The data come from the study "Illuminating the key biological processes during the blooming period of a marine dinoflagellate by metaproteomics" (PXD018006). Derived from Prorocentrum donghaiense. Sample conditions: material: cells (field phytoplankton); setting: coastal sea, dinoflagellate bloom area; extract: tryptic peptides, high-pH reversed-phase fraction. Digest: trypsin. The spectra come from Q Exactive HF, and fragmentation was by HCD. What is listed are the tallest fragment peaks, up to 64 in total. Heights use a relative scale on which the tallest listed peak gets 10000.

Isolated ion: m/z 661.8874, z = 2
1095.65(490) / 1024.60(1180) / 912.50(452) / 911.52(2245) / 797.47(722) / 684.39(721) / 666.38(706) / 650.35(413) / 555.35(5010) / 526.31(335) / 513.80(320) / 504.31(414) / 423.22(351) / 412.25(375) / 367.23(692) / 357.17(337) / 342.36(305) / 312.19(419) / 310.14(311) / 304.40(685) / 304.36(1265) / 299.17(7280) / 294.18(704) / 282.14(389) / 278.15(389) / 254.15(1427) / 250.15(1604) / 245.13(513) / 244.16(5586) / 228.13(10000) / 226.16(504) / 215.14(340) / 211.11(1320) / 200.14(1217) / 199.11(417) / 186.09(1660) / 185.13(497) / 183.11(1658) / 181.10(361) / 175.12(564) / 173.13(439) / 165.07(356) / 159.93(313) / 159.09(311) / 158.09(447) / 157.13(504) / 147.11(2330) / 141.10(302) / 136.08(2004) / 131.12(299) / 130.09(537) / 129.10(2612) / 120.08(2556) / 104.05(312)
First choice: INALNLEPTLPK, 0.99
Elemental formula: C60H103N15O18 | Error: -0.2 ppm | Intensity explained: 73% | Bond coverage: 8 of 11 | Protein: DNA (cytosine-5-)-methyltransferase (PCOR1329_LOCUS7096, A0ABN9PYX2) | Protein positions: 2324-2335 | Precursor neutral mass: 1321.760 Da | Order taken from the database: I1-N2, P8-L10
Ion assignments:
m/z 129.10: y1-H2O+
m/z 130.09: y1-NH3+
m/z 147.11: y1+
m/z 157.13: AL-CO internal
m/z 158.09: NA-CO internal
m/z 181.10: PT-H2O internal
m/z 185.13: AL internal
m/z 186.09: NA internal
m/z 199.11: PT internal
m/z 200.14: a2+
m/z 211.11: b2-NH3+
m/z 215.14: TL internal
m/z 226.16: y2-H2O+
m/z 228.13: b2+
m/z 244.16: y2+
m/z 282.14: b3-NH3+
m/z 294.18: PTL-H2O internal
m/z 299.17: b3+
m/z 312.19: PTL internal
m/z 357.17: NLE internal
m/z 412.25: b4+
m/z 526.31: b5+
m/z 555.35: y5+
m/z 666.38: y6-H2O+
m/z 684.39: y6+
m/z 797.47: y7+
m/z 911.52: y8+
m/z 1024.60: y9+
m/z 1095.65: y10+